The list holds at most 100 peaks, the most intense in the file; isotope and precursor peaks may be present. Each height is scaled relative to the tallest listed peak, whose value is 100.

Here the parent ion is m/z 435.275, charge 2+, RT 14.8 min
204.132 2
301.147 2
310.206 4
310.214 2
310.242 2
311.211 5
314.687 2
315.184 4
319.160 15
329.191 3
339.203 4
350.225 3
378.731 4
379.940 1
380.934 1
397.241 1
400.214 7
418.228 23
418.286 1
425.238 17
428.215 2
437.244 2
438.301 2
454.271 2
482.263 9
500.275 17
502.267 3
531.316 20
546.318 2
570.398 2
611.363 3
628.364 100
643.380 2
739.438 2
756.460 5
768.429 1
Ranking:
1) IKPLVDGK, high
Molecular formula: C40H72N10O11 | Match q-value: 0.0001
Peak assignments: y2 (204.132), y3-H2O (301.147), internal PLV (310.214), y6 2+ (314.687), y3 (319.160), y7 2+ (378.731), y4-H2O (400.214), y4 (418.228), internal PLVD (425.238), internal PLVDG (482.263), y5 (531.316), y6 (628.364), y7-NH3 (739.438), y7 (756.460)

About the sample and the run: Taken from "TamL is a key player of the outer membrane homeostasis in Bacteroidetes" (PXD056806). The material is from Flavobacterium johnsoniae. Sample conditions: medium: CYE medium. Peptides were generated by digestion with trypsin. Instrument of acquisition: timsTOF Pro.